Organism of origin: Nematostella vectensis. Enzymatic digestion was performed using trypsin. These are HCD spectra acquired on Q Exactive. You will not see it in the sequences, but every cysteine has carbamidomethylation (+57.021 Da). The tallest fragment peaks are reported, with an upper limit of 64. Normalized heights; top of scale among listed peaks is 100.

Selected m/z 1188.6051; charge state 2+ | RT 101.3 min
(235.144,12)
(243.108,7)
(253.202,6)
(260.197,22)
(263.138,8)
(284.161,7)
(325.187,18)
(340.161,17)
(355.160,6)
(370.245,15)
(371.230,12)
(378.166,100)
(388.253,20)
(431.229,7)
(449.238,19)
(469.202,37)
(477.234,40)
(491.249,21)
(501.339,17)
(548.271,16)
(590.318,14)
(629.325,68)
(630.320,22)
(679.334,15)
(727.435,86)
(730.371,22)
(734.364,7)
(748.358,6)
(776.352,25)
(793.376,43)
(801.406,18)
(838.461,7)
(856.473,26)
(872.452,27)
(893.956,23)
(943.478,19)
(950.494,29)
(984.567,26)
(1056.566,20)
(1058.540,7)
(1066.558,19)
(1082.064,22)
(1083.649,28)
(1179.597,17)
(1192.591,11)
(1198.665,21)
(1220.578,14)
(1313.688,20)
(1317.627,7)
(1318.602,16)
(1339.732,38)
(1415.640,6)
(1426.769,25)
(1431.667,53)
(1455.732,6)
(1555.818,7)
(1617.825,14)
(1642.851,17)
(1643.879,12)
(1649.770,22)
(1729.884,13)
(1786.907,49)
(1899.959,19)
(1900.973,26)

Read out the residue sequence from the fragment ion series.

The 2+ precursor at m/z 1188.6051 corresponds to a neutral mass of 2375.196 Da.

y ions, from the C-terminus, starting at water plus a proton (19.018):
y2 260.197: +241.179 = a gap consistent with K + L/I
y3 388.253: +128.056 = Q
y4 501.339: +113.086 = L/I
y6 727.435: +226.096 = a gap consistent with E + P
y7 856.473: +129.038 = E
y8 984.567: +128.094 = K
y9 1083.649: +99.082 = V
y10 1198.665: +115.016 = D
y11 1313.688: +115.023 = D
y12 1426.769: +113.081 = L/I
y13 1555.818: +129.049 = E
y14 1642.851: +87.033 = S
y15 1729.884: +87.033 = S
y16 1786.907: +57.023 = G
Subtracting the last y ion from MH+: 589.30 = residues left unassigned

Stepping through the b ions from the N-terminus, beginning from a proton (1.007):
b ion 378.166: +377.159 = residues left unassigned
b ion 477.234: +99.068 = V
b ion 590.318: +113.084 = L/I
b ion 734.364: +144.046 = a gap consistent with G + S
b ion 1649.770: +915.406 = residues left unassigned

Reading, N- to C-terminus: <377.159>VLGSSELDDVKE<226.096>LQ<241.179> (unresolved stretches are given as masses). Each L may be isoleucine.

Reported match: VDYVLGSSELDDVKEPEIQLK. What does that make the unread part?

377.159 Da is VDY, whose residues add up to 377.159.
226.096 Da is PE, whose residues add up to 226.095.
241.179 Da is LK, whose residues add up to 241.179.
Total: 2375.211 Da calculated, 2375.196 Da from the precursor.

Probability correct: 90%
Fragment assignments: int YV-CO at 235.144, y(2) at 260.197, int YV at 263.138, y(3)-H2O at 370.245, y(3)-NH3 at 371.230, b(3) at 378.166, y(3) at 388.253, a(4) at 449.238, b(4) at 477.234, int DYVL at 491.249, y(4) at 501.339, b(5) at 590.318, b(6)-H2O at 629.325, y(6) at 727.435, b(7) at 734.364, y(7)-H2O at 838.461, y(7) at 856.473, y(16)++ at 893.956, y(17)++ at 950.494, y(8) at 984.567, y(9) at 1083.649, precursor-H2O++ at 1179.597, y(10) at 1198.665, y(11) at 1313.688, y(12) at 1426.769, y(13) at 1555.818, y(14) at 1642.851, b(15) at 1649.770, y(15) at 1729.884, y(16) at 1786.907, y(17) at 1899.959, y(17) isotope at 1900.973